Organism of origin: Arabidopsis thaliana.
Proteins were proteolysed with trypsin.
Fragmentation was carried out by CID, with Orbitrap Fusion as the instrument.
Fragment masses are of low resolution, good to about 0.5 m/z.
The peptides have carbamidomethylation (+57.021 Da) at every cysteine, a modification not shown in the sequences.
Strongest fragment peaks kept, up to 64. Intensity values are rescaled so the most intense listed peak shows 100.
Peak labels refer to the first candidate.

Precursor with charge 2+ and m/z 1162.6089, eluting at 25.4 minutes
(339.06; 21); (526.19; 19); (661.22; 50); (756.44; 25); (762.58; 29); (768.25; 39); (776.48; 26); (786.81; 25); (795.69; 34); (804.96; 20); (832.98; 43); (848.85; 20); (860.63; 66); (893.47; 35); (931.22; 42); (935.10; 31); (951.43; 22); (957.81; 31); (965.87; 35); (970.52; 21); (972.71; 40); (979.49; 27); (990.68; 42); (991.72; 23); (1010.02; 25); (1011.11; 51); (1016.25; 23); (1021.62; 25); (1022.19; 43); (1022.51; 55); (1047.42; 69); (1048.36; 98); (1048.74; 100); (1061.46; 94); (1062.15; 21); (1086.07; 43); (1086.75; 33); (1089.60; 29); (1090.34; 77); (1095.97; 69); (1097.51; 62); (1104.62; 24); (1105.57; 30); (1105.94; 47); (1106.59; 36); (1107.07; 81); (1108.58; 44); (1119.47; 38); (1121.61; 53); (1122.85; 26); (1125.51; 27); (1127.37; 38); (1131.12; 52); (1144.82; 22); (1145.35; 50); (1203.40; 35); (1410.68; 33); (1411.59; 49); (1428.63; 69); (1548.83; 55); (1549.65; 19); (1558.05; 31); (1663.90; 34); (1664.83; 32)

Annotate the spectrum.
y6	661.22
b7	768.25
y7	776.48
y17 2+	893.47
y19 2+	1022.19
b21 2+ or y11-NH3	1089.60
b10-NH3	1104.62
y11	1106.59
b10	1121.61
y21 2+	1127.37
y12	1203.40
y14	1428.63
b15	1548.83
b15 13C	1549.65
b16	1663.90
b16 13C	1664.83

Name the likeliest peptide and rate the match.
APLQETKKPQPGSADDSEIKGK (high, 99%)

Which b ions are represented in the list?
b7, b10, b15 and b16.

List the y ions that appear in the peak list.
y6, y7, y11, y12, y14, y17, y19 and y21.